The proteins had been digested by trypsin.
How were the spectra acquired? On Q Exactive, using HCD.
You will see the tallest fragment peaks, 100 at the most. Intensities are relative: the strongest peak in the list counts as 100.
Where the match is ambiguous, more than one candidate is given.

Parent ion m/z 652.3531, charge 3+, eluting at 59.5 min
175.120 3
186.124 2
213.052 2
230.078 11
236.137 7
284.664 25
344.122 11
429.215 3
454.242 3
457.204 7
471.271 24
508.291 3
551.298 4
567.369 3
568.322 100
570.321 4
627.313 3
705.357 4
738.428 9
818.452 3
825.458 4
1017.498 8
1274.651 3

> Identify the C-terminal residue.
R, arginine.

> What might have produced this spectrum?
DNNLLGKFDLSGIPPAQR (prob. 99%)

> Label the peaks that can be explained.
175.120  y(1)
186.124  int GK
213.052  b(2)-NH3
230.078  b(2)
236.137  y(4)(2+)
284.664  y(5)(2+)
344.122  b(3)
454.242  y(4)-NH3
457.204  b(4)
471.271  y(4)
551.298  y(5)-NH3
568.322  y(5)
627.313  b(6)
738.428  y(7)
825.458  y(8)
1017.498  b(9)
1274.651  b(12)

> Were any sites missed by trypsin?
1 found, after K7.